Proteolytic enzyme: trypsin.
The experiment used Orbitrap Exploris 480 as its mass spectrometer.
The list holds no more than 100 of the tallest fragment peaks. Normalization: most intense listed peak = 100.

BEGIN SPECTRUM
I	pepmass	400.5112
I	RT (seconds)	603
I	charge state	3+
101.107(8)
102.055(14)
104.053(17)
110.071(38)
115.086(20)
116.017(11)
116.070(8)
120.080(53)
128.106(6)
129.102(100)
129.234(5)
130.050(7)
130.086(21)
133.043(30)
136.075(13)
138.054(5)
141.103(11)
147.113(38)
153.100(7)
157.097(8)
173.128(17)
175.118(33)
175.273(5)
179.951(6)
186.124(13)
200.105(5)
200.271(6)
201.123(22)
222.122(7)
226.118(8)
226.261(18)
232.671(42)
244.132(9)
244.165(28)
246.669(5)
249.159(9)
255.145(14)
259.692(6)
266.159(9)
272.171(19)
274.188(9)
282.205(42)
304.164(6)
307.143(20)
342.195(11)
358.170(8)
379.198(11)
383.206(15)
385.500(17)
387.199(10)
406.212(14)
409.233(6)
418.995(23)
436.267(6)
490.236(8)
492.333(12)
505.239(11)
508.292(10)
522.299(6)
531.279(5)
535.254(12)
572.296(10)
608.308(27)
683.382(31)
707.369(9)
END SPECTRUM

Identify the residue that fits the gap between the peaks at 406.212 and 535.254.
The gap equals 129.042 and corresponds to glutamate (E), which has a residue mass of 129.043.

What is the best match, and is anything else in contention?
KDGGFC[+57.0215]EVC[+57.0215]K (prob. 99%)

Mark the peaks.
147.11 y1; 307.14 y2; 406.21 y3; 535.25 y4; 244.13 b2; 358.17 b4; 505.24 b5; 129.10 y1-H2O; 130.09 y1-NH3; 226.12 b2-H2O; 101.11 a1; 102.06 immonium E; 120.08 immonium F; 133.04 immonium C(cam)

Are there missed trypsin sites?
Missed cleavages: 1; C-terminal to K1.

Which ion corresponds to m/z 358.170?
m/z 358.170: b4, the first 4 residues (KDGG), charge 1+.

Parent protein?
Prosaposin (PSAP, P07602), residues 404 to 413.

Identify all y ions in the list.
y1, y2, y3 and y4.